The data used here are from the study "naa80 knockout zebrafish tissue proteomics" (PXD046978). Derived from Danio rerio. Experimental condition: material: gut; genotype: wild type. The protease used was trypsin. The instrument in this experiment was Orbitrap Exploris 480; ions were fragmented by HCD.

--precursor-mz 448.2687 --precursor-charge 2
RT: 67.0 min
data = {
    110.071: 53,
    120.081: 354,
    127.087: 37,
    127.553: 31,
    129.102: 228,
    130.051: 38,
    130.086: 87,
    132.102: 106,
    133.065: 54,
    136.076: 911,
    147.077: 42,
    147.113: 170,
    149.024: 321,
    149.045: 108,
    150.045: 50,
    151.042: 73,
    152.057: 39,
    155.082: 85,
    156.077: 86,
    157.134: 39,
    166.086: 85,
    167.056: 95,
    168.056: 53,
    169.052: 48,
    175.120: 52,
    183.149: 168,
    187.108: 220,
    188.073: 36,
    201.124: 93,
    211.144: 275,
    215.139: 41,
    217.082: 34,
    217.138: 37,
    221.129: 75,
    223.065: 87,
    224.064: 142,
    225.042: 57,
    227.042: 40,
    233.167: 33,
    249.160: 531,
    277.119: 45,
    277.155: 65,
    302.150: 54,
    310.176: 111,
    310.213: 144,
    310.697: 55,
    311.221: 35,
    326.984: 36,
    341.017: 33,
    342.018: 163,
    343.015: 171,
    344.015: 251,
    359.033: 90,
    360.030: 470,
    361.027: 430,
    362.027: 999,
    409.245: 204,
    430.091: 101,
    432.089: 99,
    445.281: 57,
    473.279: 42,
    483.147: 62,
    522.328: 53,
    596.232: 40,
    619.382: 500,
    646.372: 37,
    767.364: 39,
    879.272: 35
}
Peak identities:
- y1+ +K, 147.113
- y2+ +Y, 310.176
- y3+ +V, 409.245
- y4+ +I, 522.328
- y5+ +P, 619.382
- b2+ +YL, 277.155
- y1-H2O+, 129.102
- y1-NH3+, 130.086
- a2+, 249.160
- PIV internal, 310.213
- PIVY internal, 473.279
- imm. Y, 136.076
Assignment: YLPIVYK
Certainty: 0.98
Modified residues: none
Molecular formula: C46H70N8O10
Precursor error: +1.5 ppm
Intensity explained: 32%
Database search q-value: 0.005
From protein: Oxygen-dependent coproporphyrinogen-III oxidase, mitochondrial (cpox, Q05AK3)
Position in protein: 361-367
Peptide ends: one end was not made by the enzyme
Order taken from the database: Y1-L2